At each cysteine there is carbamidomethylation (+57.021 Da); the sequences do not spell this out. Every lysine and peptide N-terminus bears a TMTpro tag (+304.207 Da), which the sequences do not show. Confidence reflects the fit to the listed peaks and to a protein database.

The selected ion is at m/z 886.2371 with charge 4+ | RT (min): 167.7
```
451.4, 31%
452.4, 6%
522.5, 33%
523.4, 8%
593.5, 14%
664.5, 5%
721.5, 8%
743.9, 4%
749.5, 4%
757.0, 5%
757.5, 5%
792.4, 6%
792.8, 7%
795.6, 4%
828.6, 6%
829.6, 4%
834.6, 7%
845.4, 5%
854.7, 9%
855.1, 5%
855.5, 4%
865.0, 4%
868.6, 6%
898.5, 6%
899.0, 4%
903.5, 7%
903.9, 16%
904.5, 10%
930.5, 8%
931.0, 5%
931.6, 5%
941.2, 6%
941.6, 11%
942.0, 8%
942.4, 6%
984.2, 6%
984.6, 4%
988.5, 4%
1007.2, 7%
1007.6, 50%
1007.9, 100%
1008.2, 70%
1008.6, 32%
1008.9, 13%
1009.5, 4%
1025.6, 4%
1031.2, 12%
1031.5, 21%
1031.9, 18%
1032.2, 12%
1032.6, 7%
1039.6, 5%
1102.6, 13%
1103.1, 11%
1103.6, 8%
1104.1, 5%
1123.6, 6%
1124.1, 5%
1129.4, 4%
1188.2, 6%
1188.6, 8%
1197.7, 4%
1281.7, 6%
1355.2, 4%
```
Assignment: TFTTQETITNAETAKEWFLQAAK (90%)
PTMs: only the fixed ones
Formula: C142[13C]21H256N32[15N]6O48
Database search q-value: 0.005
Species: Homo sapiens
Neutral mass: 3540.919 Da
Residues whose order the peaks leave open: T1-A11, E12-E16, W17-F18
Ions assigned: 451.4 is y1 | 522.5 is y2 | 593.5 is y3 | 721.5 is y4 | 834.6 is y5 | 757.0 is b11²⁺ | 1188.2 is b16²⁺ | 452.4 is y1 isotope | 523.4 is y2 isotope

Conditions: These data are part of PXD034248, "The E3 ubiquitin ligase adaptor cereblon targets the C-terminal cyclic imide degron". The specimen is from Homo sapiens. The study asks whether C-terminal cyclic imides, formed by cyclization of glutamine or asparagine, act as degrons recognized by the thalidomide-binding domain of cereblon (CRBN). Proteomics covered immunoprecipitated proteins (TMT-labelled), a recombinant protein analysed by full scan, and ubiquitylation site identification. Proteins were digested with trypsin. Method used for fragmentation: CID. Fragment m/z values are accurate only to about 0.5.